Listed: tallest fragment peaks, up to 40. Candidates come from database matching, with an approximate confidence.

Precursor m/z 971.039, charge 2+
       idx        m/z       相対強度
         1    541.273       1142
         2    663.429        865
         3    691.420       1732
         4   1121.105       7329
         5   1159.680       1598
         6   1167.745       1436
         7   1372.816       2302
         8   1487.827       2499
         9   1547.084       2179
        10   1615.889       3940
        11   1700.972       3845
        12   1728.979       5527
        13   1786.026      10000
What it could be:
- AGRPIPVPNSGIQISQLGH - probable, 90%
Mods: none
Elemental formula: C85H141N27O25
Explained intensity: 70%
Bonds covered: 7 of 18
Observed mass: 1940.063 Da
Stretches of unproven order: A1-V7, P8-I12, Q13-I14
Fragment assignments: 1786.03 = b18+ | 1728.98 = b17+ | 1615.89 = b16+ | 1700.97 = a17+ | 1487.83 = b15+ | 691.42 = b7+ | 1159.68 = b12+ | 541.27 = y5+ | 663.43 = a7+

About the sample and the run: Sample origin: Arabidopsis thaliana. The sample: strain: Col-0; time: 2.5 weeks growth; medium: soil, 16 hour photoperiod. Digestion: trypsin. Which instrument? Q Exactive.